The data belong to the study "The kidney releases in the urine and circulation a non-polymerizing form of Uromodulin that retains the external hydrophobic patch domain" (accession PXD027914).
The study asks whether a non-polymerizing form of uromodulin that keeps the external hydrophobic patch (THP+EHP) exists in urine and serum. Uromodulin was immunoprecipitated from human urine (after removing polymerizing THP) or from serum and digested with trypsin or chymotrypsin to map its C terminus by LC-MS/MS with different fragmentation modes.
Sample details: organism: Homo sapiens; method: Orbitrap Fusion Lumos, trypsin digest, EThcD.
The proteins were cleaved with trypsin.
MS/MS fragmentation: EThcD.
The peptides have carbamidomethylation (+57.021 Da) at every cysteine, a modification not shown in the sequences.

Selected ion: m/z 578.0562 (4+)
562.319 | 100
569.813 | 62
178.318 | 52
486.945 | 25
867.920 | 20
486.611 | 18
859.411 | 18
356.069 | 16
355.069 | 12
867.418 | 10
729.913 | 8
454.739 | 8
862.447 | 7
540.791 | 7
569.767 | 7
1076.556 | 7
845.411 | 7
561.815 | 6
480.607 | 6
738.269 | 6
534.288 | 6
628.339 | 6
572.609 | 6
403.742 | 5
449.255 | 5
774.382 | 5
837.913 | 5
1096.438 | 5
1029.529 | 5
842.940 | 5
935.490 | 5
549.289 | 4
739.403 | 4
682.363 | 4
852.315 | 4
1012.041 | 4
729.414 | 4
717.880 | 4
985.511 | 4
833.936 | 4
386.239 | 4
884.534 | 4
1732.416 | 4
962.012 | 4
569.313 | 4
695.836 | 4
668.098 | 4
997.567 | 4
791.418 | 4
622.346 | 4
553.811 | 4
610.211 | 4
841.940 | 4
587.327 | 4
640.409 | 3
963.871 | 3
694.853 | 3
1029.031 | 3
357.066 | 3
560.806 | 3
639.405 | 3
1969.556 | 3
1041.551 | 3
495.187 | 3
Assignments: z8++ = 449.26; y10-NH3++ = 569.81; z5 = 587.33; c6 = 628.34; z12++ = 682.36; z13++ = 717.88; y7-H2O = 739.40; z14++ = 791.42; c15++ = 833.94; z15++ = 841.94; c16++ = 862.45; z18++ = 985.51; c19++ = 1012.04; z19++ = 1029.03; z19++ isotope = 1029.53; c20++ = 1076.56
Match: HVSTSVTFAHSLERPGVVTER
ID confidence: near certain, 99%
Not ruled out: n/a
Intensity explained: 22%; Backbone bonds with an ion: 11 of 20; Measured neutral mass: 2308.196 Da